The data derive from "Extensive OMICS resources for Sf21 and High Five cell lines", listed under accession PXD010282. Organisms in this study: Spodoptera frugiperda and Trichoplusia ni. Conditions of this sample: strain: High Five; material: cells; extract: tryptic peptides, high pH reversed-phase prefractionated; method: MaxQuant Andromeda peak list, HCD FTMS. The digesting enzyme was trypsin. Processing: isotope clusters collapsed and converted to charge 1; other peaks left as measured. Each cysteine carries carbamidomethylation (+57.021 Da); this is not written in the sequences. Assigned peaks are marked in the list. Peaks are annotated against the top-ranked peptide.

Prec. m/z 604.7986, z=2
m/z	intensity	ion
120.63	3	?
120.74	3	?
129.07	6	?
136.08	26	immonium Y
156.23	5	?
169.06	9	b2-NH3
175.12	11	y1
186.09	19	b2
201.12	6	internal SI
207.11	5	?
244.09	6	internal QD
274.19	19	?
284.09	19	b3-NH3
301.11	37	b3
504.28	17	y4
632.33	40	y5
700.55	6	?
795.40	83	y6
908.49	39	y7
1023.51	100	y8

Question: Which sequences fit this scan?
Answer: GQDLYQSIER [99%]

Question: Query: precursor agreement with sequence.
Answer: The error is -0.6 ppm relative to the theoretical m/z of 604.7989.

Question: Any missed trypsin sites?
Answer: Missed sites: 0.

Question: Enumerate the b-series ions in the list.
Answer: b2 and b3.

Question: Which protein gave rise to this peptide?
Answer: Maestro heat-like repeat-containing protein family member 1 (LOC118273114, A0A9R0DA59, Spodoptera frugiperda), residues 1080 to 1089; the same sequence is also encoded elsewhere (other genes: 2).